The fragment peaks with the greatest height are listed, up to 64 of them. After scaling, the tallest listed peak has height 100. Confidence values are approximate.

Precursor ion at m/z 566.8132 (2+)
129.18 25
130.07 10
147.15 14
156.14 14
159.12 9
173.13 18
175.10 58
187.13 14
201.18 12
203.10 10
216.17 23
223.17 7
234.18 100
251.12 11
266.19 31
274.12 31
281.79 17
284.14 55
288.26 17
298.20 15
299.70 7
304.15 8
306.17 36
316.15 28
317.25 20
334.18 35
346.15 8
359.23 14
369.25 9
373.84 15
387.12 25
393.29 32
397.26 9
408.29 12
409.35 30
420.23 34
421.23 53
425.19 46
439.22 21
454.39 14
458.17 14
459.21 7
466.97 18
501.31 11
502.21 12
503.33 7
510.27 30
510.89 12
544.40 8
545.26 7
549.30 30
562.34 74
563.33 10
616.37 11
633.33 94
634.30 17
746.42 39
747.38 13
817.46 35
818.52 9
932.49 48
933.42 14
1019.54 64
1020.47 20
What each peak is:
a2	173.13
y1	175.10
b2	201.18
y2	288.26
b3-H2O	298.20
b3	316.15
a4	359.23
b4-H2O	369.25
y6++	373.84
b4	387.12
y7++	409.35
y3	425.19
y8++	466.97
y9++	510.27
y4-H2O	544.40
y4	562.34
y4 isotope	563.33
y5	633.33
y5 isotope	634.30
y6	746.42
y6 isotope	747.38
y7	817.46
y7 isotope	818.52
y8	932.49
y8 isotope	933.42
y9	1019.54
y9 isotope	1020.47
What it could be:
1) ISDALAHHLR 99%
Mass error: -2.7 ppm
Cleavages seen: 9 of 9
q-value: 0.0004
Species: Homo sapiens
Termini: one end was not made by the enzyme

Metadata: Material from Homo sapiens was analysed. Experimental condition: run type: fraction series; strain: HCCLM3; material: cultured cells; health: hepatocellular carcinoma; medium: DMEM with 10% fetal bovine serum; extract: whole-cell lysate tryptic peptides, high-pH reversed-phase fractionated; fraction: 5. Protein cleavage by trypsin. Spectra were recorded on Q Exactive HF using HCD fragmentation. The fragment scans are low resolution (about ±0.5 m/z).